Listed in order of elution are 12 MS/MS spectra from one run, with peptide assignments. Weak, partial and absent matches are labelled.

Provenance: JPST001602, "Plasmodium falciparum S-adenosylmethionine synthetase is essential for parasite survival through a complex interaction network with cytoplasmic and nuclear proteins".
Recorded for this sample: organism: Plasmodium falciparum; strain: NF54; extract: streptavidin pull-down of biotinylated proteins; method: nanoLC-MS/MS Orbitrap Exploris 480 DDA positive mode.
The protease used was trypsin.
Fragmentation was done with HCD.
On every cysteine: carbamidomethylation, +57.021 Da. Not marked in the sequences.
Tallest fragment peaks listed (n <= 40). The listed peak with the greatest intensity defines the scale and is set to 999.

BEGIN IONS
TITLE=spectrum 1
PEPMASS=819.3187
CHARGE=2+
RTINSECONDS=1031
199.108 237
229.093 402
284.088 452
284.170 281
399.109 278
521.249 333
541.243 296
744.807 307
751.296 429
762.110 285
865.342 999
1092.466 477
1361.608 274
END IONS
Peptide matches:
- EGDDENINDDMNEK | 0.60
Ions assigned: 751.296 y6; 865.342 y7; 1092.466 y9; 284.088 b3-H2O; 399.109 b4-H2O

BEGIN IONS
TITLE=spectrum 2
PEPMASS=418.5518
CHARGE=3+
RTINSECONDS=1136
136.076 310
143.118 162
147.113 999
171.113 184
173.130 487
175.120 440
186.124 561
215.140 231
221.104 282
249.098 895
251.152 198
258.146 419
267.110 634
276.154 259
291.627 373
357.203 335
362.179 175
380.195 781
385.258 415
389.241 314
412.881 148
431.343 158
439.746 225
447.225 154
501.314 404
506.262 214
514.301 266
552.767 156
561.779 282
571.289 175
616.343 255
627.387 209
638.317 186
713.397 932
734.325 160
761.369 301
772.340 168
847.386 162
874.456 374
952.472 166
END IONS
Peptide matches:
- IEHINEELEK | 0.99
Mods: none | Precursor error: +2.9 ppm | Backbone bonds with an ion: 6 of 9 | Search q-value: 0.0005 | Residues the ladder does not order: I1-E2, N5-E7
Ions assigned: 147.113 y1; 276.154 y2; 389.241 y3; 761.369 y6; 874.456 y7; 506.262 y8(2+); 380.195 b3; 258.146 y2-H2O; 561.779 y9-H2O(2+); 362.179 b3-H2O; 215.140 a2; 412.881 prec-NH3(3+)

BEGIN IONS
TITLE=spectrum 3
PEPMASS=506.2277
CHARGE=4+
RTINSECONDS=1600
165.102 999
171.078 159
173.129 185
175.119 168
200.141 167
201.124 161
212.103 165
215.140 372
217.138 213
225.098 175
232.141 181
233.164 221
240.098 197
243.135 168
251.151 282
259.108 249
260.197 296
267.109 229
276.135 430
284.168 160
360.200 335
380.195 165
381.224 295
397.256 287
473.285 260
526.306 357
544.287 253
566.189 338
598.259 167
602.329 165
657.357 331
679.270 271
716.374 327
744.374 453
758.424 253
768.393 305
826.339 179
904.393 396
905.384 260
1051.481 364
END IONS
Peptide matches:
- FQQDDSHIFCSMEHIK | 0.90
Mods: only the fixed ones | Precursor error: +2.3 ppm | Backbone bonds with an ion: 7 of 15 | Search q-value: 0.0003 | Residues the ladder does not order: F1-Q2, Q3-I8, S11-M12, I15-K16
Ions assigned: 260.197 y2; 397.256 y3; 526.306 y4; 744.374 y6; 904.393 y7; 1051.481 y8; 276.135 b2; 259.108 b2-NH3; 380.195 int. EHI

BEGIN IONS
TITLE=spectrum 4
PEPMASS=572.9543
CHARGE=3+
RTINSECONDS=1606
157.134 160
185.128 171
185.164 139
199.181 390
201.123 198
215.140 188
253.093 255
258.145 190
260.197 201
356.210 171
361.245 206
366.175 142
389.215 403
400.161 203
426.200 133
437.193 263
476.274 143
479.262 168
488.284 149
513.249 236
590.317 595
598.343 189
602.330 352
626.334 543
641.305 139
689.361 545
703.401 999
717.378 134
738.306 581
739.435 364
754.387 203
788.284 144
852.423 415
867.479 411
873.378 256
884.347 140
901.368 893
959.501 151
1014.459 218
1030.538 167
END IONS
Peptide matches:
- IENHEDYILNDTLK | 0.99
Mods: none | Precursor error: +2.6 ppm | Backbone bonds with an ion: 7 of 13 | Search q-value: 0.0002 | Residues the ladder does not order: I1-D6, L13-K14
Ions assigned: 260.197 y2; 361.245 y3; 476.274 y4; 590.317 y5; 703.401 y6; 738.306 b6; 901.368 b7; 1014.459 b8; 884.347 b7-NH3; 215.140 a2; 873.378 a7
Another precursor seems to contribute: IIDHFLQYSNVNQK (3+), giving 389.215 y3; 479.262 b4; 488.284 y4; 602.330 y5; 626.334 b5; 689.361 y6; 852.423 y7; 867.479 b7; 1030.538 b8

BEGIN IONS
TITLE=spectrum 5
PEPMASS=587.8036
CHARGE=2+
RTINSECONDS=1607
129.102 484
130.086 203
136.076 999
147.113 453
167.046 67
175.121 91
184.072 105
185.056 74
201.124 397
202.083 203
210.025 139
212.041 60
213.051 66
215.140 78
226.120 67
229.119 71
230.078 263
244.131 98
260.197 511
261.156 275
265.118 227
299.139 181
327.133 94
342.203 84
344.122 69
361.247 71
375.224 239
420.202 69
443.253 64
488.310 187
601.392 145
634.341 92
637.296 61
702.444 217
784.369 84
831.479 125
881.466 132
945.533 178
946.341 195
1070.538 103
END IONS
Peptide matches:
- NDNETLIDIK | 0.99
Mods: none | Precursor error: +4.2 ppm | Backbone bonds with an ion: 8 of 9 | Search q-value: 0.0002 | Residues the ladder does not order: N1-D2
Ions assigned: 147.113 y1; 260.197 y2; 375.224 y3; 488.310 y4; 601.392 y5; 702.444 y6; 831.479 y7; 945.533 y8; 230.078 b2; 344.122 b3; 129.102 y1-H2O; 130.086 y1-NH3; 213.051 b2-NH3; 202.083 a2; 342.203 int. LID; 443.253 int. TLID

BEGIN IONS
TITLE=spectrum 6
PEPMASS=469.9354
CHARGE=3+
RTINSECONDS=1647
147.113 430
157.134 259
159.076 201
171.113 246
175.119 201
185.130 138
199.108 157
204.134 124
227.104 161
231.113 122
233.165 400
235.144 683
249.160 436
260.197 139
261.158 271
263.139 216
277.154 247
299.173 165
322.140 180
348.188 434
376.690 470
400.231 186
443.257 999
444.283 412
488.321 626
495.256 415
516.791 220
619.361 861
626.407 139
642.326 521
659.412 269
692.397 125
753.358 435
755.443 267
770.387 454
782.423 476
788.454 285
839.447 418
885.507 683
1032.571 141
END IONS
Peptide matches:
- VYIFPESKPSLK | 0.99
Mods: none | Precursor error: +2.4 ppm | Backbone bonds with an ion: 8 of 11 | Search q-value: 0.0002 | Residues the ladder does not order: V1-Y2, S7-K8, P9-S10
Ions assigned: 147.113 y1; 260.197 y2; 444.283 y4; 659.412 y6; 788.454 y7; 885.507 y8; 443.257 y8(2+); 1032.571 y9; 516.791 y9(2+); 263.139 b2; 235.144 a2

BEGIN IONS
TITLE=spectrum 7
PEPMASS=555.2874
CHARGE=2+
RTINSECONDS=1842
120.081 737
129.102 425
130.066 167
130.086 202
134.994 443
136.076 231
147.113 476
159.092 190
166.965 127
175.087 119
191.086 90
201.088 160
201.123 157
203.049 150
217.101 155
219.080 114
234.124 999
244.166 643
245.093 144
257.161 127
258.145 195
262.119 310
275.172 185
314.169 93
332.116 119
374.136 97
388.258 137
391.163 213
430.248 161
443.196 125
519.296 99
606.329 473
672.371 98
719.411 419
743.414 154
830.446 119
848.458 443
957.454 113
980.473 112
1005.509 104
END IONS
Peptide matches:
- NFEISMLQK | 0.99
Mods: none | Precursor error: +1.4 ppm | Backbone bonds with an ion: 7 of 8 | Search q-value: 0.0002 | Residues the ladder does not order: N1-F2
Ions assigned: 147.113 y1; 275.172 y2; 388.258 y3; 519.296 y4; 606.329 y5; 719.411 y6; 848.458 y7; 262.119 b2; 391.163 b3; 129.102 y1-H2O; 130.086 y1-NH3; 257.161 y2-H2O; 258.145 y2-NH3; 830.446 y7-H2O; 245.093 b2-NH3; 374.136 b3-NH3; 234.124 a2; 191.086 int. SM-CO; 201.123 int. IS; 219.080 int. SM; 120.081 imm. F

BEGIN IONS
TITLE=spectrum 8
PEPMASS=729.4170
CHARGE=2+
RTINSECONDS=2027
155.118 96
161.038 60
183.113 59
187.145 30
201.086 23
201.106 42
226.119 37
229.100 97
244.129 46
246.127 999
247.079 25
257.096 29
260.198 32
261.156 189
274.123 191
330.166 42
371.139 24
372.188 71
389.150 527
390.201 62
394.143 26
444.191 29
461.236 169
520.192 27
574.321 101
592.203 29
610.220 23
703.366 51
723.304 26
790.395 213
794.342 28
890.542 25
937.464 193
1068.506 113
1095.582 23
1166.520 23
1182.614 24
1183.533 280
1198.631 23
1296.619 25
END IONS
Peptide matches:
- KSDLNVAEIIDIK | 0.55
Ions assigned: 260.198 y2; 1198.631 b11
Another precursor seems to contribute: CLDMFSELAENK (2+), giving 261.156 y2; 274.123 b2; 389.150 b3; 390.201 y3; 461.236 y4; 520.192 b4; 574.321 y5; 703.366 y6; 790.395 y7; 937.464 y8; 1068.506 y9; 1183.533 y10; 1296.619 y11

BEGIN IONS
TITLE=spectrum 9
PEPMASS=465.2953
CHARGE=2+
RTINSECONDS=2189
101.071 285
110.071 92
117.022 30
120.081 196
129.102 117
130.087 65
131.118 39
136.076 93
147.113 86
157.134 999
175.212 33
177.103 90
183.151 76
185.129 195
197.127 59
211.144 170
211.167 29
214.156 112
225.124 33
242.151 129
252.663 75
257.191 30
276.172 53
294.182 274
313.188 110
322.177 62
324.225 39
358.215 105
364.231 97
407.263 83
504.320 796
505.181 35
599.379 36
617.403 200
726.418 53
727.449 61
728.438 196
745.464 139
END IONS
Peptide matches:
- ALQIPLFK | 0.99
Mods: none | Precursor error: +1.6 ppm | Backbone bonds with an ion: 6 of 7 | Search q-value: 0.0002 | Residues the ladder does not order: A1-L2
Ions assigned: 147.113 y1; 294.182 y2; 407.263 y3; 504.320 y4; 252.663 y4(2+); 617.403 y5; 745.464 y6; 185.129 b2; 313.188 b3; 129.102 y1-H2O; 130.087 y1-NH3; 276.172 y2-H2O; 728.438 y6-NH3; 157.134 a2; 183.151 int. IP-CO; 211.144 int. IP; 214.156 int. LQ-CO; 242.151 int. LQ; 358.215 int. PLF; 101.071 imm. Q; 120.081 imm. F

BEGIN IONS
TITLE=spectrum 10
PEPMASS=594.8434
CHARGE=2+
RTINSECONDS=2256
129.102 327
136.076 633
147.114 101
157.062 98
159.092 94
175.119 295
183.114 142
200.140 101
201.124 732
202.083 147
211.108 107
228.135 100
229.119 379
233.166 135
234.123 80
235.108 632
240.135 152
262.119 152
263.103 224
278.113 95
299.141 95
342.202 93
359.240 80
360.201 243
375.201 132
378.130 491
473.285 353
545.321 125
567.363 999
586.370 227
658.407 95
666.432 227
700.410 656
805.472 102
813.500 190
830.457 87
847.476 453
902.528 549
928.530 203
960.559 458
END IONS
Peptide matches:
- EVLFNLLANR | 0.99
Mods: none | Precursor error: +5.0 ppm | Backbone bonds with an ion: 7 of 9 | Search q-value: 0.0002 | Residues the ladder does not order: E1-V2, A8-N9
Ions assigned: 175.119 y1; 360.201 y3; 473.285 y4; 586.370 y5; 700.410 y6; 847.476 y7; 960.559 y8; 229.119 b2; 342.202 b3; 830.457 y7-NH3; 211.108 b2-H2O; 201.124 a2; 375.201 int. LFN
Another precursor seems to contribute: DFDFVPPVVR (2+), giving 263.103 b2; 378.130 b3; 567.363 y5; 666.432 y6; 813.500 y7; 928.530 y8

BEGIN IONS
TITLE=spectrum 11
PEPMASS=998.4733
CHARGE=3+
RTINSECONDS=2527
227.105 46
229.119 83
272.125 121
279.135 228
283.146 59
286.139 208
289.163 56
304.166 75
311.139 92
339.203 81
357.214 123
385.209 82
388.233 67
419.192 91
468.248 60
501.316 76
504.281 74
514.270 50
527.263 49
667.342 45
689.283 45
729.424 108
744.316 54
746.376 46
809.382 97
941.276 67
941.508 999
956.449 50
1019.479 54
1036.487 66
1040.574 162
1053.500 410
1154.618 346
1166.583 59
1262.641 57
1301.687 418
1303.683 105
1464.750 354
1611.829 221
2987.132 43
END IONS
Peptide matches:
- EAEYYNINDNNFAIGVIPFGTGNDFAK | 0.60
Ions assigned: 809.382 y8; 956.449 y9; 1053.500 y10; 1166.583 y11; 1036.487 y10-NH3

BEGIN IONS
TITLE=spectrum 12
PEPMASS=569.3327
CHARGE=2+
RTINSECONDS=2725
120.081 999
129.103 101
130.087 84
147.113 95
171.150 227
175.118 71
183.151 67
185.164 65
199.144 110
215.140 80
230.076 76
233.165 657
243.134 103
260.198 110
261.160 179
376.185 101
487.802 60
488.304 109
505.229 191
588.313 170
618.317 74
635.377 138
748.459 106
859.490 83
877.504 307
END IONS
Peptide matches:
- FLEIFDIIK | 0.99
Mods: none | Precursor error: +2.4 ppm | Backbone bonds with an ion: 6 of 8 | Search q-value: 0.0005 | Residues the ladder does not order: F1-L2, D6-I7
Ions assigned: 147.113 y1; 260.198 y2; 488.304 y4; 635.377 y5; 748.459 y6; 877.504 y7; 261.160 b2; 129.103 y1-H2O; 130.087 y1-NH3; 859.490 y7-H2O; 233.165 a2; 215.140 int. LE-CO; 243.134 int. LE; 376.185 int. IFD; 505.229 int. EIFD; 120.081 imm. F